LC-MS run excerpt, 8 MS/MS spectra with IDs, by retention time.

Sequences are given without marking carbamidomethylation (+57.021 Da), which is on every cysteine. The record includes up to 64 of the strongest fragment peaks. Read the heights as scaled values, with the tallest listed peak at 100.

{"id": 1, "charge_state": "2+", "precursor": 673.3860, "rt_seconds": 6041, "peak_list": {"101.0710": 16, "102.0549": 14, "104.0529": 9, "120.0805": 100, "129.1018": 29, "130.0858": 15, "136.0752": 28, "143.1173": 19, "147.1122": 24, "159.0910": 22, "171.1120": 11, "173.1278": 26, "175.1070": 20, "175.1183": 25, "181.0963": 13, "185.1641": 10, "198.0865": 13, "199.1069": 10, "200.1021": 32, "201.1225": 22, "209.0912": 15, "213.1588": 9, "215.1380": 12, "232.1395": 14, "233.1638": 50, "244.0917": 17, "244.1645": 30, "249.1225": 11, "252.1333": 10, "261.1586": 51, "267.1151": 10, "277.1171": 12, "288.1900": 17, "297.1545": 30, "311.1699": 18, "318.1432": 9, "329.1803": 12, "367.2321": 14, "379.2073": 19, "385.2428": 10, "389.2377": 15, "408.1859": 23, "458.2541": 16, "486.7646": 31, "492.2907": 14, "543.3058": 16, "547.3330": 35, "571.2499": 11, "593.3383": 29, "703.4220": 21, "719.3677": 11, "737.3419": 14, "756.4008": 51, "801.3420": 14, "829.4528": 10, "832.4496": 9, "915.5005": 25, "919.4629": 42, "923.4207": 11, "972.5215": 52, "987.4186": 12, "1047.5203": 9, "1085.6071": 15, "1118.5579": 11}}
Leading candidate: FLIGPDGVPFKR (0.99)
Modifications: none; Intensity explained: 33%; Bond coverage: 6 of 11; Observed mass: 1344.757 Da
Ions assigned: 175.1183 y1, 547.3330 y4, 703.4220 y6, 915.5005 y8, 458.2541 y8++, 972.5215 y9, 486.7646 y9++, 1085.6071 y10, 543.3058 y10++, 261.1586 b2, 233.1638 a2, 120.0805 Imm-F
Likely interfering peptide: EPAQYYTLFGR, 2+, precursor 672.83. Ions: 232.1395 y2, 379.2073 y3, 492.2907 y4, 593.3383 y5, 756.4008 y6, 919.4629 y7, 1047.5203 y8, 1118.5579 y9

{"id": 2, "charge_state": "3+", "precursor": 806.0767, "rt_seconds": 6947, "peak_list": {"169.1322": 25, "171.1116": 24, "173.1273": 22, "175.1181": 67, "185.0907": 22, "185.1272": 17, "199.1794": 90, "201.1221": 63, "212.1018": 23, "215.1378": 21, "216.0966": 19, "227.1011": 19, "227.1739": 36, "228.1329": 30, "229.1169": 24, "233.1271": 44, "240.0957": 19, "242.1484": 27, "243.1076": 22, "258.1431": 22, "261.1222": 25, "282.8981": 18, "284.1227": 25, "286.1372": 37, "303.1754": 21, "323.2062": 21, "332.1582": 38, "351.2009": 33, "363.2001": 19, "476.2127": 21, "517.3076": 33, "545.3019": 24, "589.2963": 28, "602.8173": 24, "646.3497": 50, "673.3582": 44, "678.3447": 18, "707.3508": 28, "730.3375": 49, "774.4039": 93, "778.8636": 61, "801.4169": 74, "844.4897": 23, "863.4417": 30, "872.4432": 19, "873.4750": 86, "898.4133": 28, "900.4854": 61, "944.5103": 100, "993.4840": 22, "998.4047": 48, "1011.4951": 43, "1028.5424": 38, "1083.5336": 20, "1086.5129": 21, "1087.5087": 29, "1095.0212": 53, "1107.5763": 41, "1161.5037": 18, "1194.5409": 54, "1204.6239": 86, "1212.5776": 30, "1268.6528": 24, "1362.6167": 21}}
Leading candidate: EPTPSIASDISNPYAVQELQTR (0.90)
Modifications: none; Intensity explained: 35%; Bond coverage: 11 of 21; Observed mass: 2415.208 Da
Ions assigned: 175.1181 y1, 517.3076 y4, 646.3497 y5, 774.4039 y6, 873.4750 y7, 944.5103 y8, 1107.5763 y9, 1204.6239 y10, 602.8173 y10++, 227.1011 b2, 898.4133 b9, 1011.4951 b10, 1212.5776 b12, 678.3447 b7-H2O, 993.4840 b10-H2O, 286.1372 internal-TPS, 332.1582 internal-PYA

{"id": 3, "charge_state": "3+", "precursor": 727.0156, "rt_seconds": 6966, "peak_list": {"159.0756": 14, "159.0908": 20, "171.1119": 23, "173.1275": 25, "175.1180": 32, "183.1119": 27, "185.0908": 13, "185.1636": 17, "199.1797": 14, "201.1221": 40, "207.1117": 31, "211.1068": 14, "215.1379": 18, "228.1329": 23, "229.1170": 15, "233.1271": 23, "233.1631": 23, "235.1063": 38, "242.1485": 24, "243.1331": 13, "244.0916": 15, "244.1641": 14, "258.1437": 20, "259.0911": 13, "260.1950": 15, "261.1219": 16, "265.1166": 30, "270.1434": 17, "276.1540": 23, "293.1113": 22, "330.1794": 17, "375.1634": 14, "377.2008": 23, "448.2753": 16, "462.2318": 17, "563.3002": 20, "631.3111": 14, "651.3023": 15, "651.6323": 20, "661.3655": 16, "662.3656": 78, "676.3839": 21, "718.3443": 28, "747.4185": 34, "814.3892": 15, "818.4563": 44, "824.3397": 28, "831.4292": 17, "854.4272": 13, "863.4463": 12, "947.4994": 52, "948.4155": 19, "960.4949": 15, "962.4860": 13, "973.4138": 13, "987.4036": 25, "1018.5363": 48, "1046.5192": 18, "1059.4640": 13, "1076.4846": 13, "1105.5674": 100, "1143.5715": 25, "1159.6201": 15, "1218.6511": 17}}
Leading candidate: AVIGHTYM(ox)LTQDEELWEK (0.90)
Modifications: oxidation on M8; Intensity explained: 9%; Bond coverage: 4 of 17; Observed mass: 2178.025 Da
Ions assigned: 276.1540 y2, 462.2318 y3, 1076.4846 y8, 171.1119 b2, 258.1437 y2-H2O, 1059.4640 y8-NH3, 159.0908 Imm-W

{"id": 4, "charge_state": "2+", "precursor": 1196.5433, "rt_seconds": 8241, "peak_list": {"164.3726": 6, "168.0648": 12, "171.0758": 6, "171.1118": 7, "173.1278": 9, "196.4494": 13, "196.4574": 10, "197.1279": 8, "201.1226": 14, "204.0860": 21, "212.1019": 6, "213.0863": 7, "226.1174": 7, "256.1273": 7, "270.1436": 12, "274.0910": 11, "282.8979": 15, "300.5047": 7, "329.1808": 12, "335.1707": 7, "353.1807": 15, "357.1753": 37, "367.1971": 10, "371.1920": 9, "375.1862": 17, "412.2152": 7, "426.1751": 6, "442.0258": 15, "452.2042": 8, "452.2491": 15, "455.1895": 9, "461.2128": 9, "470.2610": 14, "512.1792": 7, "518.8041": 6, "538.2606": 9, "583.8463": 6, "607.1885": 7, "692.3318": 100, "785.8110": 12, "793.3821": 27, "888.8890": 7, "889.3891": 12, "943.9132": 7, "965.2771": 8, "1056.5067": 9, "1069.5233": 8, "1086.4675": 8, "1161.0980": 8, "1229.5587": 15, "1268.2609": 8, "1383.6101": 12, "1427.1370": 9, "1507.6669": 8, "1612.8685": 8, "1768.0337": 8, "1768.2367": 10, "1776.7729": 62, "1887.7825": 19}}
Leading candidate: TSVSIQPGDMFCLYTPGGGGYGK (0.90)
Modifications: only the fixed ones; Intensity explained: 53%; Bond coverage: 9 of 22; Observed mass: 2391.072 Da
Ions assigned: 367.1971 y3, 538.2606 y6, 692.3318 y8, 793.3821 y9, 1069.5233 y11, 1229.5587 y12, 1507.6669 y14, 1776.7729 y17, 888.8890 y17++, 375.1862 b4, 943.9132 y18-H2O++, 171.0758 b2-H2O, 270.1436 b3-H2O, 357.1753 b4-H2O, 470.2610 b5-H2O, 173.1278 internal-SI-CO, 201.1226 internal-SI, 212.1019 internal-PGG, 226.1174 internal-QP, 256.1273 internal-TPG, 329.1808 internal-SIQ, 889.3891 y17++ isotope

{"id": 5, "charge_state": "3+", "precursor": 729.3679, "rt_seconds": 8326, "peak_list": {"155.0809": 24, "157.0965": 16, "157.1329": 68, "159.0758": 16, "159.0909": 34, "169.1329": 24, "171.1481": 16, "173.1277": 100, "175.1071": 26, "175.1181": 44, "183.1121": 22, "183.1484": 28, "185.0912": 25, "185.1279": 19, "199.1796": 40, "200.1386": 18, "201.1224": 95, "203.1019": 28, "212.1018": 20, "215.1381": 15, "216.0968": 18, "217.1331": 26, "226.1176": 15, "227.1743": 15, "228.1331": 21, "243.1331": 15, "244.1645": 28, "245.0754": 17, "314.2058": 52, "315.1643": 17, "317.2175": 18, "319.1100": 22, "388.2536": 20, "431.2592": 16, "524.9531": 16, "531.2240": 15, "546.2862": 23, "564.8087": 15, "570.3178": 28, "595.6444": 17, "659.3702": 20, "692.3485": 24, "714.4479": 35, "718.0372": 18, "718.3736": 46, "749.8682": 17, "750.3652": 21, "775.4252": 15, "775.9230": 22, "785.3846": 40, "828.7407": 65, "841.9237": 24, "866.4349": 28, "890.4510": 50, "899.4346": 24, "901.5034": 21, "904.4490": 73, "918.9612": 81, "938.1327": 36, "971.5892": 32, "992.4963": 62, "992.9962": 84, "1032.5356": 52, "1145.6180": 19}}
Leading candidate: TTFGPLADEDRIFTNLYGR (0.99)
Modifications: none; Intensity explained: 28%; Bond coverage: 9 of 18; Observed mass: 2185.082 Da
Ions assigned: 175.1181 y1, 570.3178 y9++, 692.3485 y11++, 749.8682 y12++, 785.3846 y13++, 841.9237 y14++, 890.4510 y15++, 918.9612 y16++, 992.4963 y17++, 203.1019 b2, 185.0912 b2-H2O, 175.1071 a2, 750.3652 y12++ isotope, 992.9962 y17++ isotope

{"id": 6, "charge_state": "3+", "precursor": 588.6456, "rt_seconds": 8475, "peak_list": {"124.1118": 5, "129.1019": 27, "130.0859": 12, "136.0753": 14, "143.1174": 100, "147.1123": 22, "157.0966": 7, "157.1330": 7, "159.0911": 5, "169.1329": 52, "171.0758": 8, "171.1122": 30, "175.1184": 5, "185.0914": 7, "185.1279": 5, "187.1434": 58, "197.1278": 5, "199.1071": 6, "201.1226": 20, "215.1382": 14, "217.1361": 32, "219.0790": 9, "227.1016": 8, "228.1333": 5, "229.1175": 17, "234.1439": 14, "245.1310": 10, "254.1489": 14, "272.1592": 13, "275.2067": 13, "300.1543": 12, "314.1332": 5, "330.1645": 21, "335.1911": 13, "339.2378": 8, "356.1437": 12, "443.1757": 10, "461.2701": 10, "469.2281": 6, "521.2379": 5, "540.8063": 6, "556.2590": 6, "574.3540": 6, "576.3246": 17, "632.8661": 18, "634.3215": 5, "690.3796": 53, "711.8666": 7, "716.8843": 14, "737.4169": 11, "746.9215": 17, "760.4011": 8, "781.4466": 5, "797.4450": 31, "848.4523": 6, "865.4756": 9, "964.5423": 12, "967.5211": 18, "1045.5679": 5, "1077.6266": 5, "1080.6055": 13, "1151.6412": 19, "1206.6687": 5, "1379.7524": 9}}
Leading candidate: LMSPEEIVQYIADKK (0.99)
Modifications: none; Intensity explained: 28%; Bond coverage: 11 of 14; Observed mass: 1762.915 Da
Ions assigned: 147.1123 y1, 275.2067 y2, 461.2701 y4, 574.3540 y5, 737.4169 y6, 865.4756 y7, 964.5423 y8, 1077.6266 y9, 1206.6687 y10, 716.8843 y12++, 760.4011 y13++, 245.1310 b2, 129.1019 y1-H2O, 130.0859 y1-NH3, 848.4523 y7-NH3, 217.1361 a2, 300.1543 internal-IAD, 314.1332 internal-SPE, 356.1437 internal-PEE, 443.1757 internal-SPEE, 469.2281 internal-PEEI, 136.0753 Imm-Y

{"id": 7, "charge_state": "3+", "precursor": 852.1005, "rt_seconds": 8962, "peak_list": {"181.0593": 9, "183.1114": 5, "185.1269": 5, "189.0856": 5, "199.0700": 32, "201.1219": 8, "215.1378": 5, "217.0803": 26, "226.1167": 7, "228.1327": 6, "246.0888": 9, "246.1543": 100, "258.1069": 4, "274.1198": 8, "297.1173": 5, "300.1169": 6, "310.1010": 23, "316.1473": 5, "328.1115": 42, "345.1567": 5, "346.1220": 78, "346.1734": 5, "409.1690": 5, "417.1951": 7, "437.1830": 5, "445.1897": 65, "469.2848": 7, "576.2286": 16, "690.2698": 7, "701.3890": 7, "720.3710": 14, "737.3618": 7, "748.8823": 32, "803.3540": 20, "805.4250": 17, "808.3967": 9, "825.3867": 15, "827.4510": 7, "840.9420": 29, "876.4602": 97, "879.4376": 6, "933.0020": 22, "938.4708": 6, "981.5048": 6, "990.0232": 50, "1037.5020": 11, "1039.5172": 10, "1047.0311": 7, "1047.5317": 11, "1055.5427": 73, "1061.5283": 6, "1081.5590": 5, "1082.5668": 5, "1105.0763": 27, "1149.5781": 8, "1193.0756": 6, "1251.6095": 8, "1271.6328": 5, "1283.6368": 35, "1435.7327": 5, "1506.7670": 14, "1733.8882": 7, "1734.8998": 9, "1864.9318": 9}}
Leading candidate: (ac)-SSEVMNIAALGRPFTLGMLYDAR (0.99)
Modifications: acetylation on the N-terminus; Intensity explained: 82%; Bond coverage: 15 of 22; Observed mass: 2553.280 Da
Ions assigned: 246.1543 y2, 825.3867 y7, 938.4708 y8, 1039.5172 y9, 1283.6368 y11, 720.3710 y12++, 748.8823 y13++, 805.4250 y14++, 840.9420 y15++, 876.4602 y16++, 933.0020 y17++, 990.0232 y18++, 1055.5427 y19++, 1105.0763 y20++, 217.0803 b2, 346.1220 b3, 445.1897 b4, 576.2286 b5, 690.2698 b6, 803.3540 b7, 1271.6328 b12, 1733.8882 y16-H2O, 1734.8998 y16-NH3, 981.5048 y18-NH3++, 1047.0311 y19-NH3++, 199.0700 b2-H2O, 328.1115 b3-H2O, 189.0856 a2, 417.1951 a4, 185.1269 internal-IA, 215.1378 internal-TL, 228.1327 internal-NI, 246.0888 internal-MN, 316.1473 internal-SEV, 345.1567 internal-VMN, 346.1734 internal-PFT, 1047.5317 y19-NH3++ isotope

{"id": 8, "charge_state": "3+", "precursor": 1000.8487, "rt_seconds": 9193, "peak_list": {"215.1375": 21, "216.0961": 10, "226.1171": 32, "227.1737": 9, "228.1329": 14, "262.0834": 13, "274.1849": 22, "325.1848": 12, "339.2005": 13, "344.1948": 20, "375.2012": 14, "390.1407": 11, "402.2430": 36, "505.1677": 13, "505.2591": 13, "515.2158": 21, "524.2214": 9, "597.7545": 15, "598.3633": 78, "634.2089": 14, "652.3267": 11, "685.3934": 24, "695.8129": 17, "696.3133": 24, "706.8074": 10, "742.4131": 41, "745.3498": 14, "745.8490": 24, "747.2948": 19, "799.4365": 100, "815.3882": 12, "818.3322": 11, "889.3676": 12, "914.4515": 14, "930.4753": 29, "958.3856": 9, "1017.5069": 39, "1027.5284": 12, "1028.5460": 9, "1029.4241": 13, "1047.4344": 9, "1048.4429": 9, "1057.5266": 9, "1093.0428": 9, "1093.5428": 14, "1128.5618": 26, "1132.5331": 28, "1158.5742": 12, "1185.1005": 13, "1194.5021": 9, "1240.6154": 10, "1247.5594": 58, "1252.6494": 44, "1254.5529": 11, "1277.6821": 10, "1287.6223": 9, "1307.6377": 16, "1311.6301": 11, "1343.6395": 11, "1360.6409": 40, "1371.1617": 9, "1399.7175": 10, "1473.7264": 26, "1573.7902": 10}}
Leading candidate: TILDDPSATLFQADLFPGALVYFGSDVK (0.90)
Modifications: none; Intensity explained: 10%; Bond coverage: 7 of 27; Observed mass: 2999.524 Da
Ions assigned: 505.2591 y5, 652.3267 y6, 815.3882 y7, 1252.6494 y12, 1399.7175 y13, 215.1375 b2, 1027.5284 b10

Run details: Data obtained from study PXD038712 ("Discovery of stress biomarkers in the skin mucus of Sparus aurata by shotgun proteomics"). Sample organism: Sparus aurata. Recorded for this sample: material: skin mucus; treatment: hypoxia. Protein cleavage by trypsin. MS instrument: Q Exactive.